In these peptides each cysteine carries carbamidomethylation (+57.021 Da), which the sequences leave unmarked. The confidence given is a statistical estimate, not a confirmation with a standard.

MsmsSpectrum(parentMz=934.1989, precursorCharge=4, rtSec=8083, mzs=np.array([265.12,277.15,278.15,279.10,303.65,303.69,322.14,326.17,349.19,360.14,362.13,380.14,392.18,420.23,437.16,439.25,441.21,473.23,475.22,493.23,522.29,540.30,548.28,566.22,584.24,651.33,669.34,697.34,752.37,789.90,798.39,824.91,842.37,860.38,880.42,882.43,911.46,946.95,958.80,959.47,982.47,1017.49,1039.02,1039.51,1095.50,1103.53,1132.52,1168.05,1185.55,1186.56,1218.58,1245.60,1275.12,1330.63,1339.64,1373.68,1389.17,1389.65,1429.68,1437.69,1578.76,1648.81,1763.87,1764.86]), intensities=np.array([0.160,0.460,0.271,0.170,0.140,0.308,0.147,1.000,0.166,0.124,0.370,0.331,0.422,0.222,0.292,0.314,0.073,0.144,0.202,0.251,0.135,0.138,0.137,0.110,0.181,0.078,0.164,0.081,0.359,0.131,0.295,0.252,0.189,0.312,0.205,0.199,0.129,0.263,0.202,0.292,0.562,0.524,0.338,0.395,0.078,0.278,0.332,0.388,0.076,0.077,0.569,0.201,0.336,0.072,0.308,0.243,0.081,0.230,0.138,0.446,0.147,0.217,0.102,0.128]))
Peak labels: 326.17 (int(PVE)) | 1218.58 (y22^2) | 982.47 (y18^2) | 1017.49 (y9) | 277.15 (b2) | 1437.69 (y26^2) | 392.18 (b3) | 1168.05 (y21^2) | 362.13 (int(YDT-H2O)) | 752.37 (y7) | 1039.02 (y19^2) | 1275.12 (y23^2) | 1132.52 (y10) | 380.14 (int(YDT)) | 439.25 (int(PVEL)) | 860.38 (b7) | 1339.64 (y24^2) | 1103.53 (y20^2) | 278.15 (y2) | 946.95 (y17^2) | 824.91 (y15^2) | 493.23 (b4) | 1373.68 (y12) | 420.23 (y4) | 1648.81 (y15) | 880.42 (y8) | 475.22 (b4-H2O) | 958.80 (y26^3) | 1245.60 (y11) | 882.43 (y16^2) | 842.37 (b7-H2O) | 279.10 (int(YD)) | 349.19 (y3) | 669.34 (int(PVELTE)) | 265.12 (int(TY)) | 322.14 (int(TYG)) | 540.30 (int(PVELT)) | 548.28 (y5) | 360.14 (int(TEE)) | 1763.87 (y16) | 1389.17 (y25^2) | 1186.56 (b10 13C) | 1185.55 (b10) | 1330.63 (y24-H2O^2)
Match: LYDTYGFPVELTEELAEDAGFKIDHQGFQAAMK (confidence 0.99)
Modified residues: none
Formula: C170H249N39O54S
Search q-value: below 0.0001
Organism: Streptococcus mutans
Neutral mass: 3732.766 Da
Order taken from the database: L1-Y2, Y5-F7, A19-F21, G27-F28, M32-K33

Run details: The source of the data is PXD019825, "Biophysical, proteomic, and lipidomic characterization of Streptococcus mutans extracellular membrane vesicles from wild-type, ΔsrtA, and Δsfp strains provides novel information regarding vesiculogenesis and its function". Taxonomy: Streptococcus mutans serotype C. Experimental condition: material: cytoplasmic membrane; medium: Terleckyj defined medium; genotype: wild type. Digest: trypsin. Data acquired on Q Exactive HF.